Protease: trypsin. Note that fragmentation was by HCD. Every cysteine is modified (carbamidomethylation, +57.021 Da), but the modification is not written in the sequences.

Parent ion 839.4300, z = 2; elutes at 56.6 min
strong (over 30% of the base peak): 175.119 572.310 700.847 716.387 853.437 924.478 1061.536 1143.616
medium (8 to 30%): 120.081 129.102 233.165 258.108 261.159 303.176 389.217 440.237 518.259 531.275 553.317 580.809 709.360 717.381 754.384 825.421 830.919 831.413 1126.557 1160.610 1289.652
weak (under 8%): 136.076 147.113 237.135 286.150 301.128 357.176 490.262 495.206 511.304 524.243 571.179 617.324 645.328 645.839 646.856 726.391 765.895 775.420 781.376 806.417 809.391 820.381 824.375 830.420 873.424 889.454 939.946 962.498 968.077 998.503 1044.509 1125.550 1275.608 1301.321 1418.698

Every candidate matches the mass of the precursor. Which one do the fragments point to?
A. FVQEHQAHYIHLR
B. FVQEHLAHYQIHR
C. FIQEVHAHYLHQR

Candidate C, FIQEVHAHYLHQR. Looking at matched b and y ions, we get 2 for A, 10 for B and 23 for C.

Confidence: 0.99
Matched peaks: 175.12 (y1+); 303.18 (y2+); 440.24 (y3+); 553.32 (y4+); 716.39 (y5+); 853.44 (y6+); 924.48 (y7+); 1061.54 (y8+); 531.28 (y8++); 1160.61 (y9+); 580.81 (y9++); 1289.65 (y10+); 645.33 (y10++); 709.36 (y11++); 765.90 (y12++); 261.16 (b2+); 389.22 (b3+); 518.26 (b4+); 617.32 (b5+); 754.38 (b6+); 825.42 (b7+); 962.50 (b8+); 1125.55 (b9+); 286.15 (y2-NH3+); 1044.51 (y8-NH3+); 700.85 (y11-NH3++); 233.17 (a2+); 490.26 (a4+); 726.39 (a6+); 830.42 (p-H2O++); 830.92 (p-NH3++); 237.14 (internal VH); 258.11 (internal QE); 301.13 (internal HY); 357.18 (internal QEV); 120.08 (immonium F); 136.08 (immonium Y); 831.41 (p-NH3++ 13C); 1126.56 (b9+ 13C)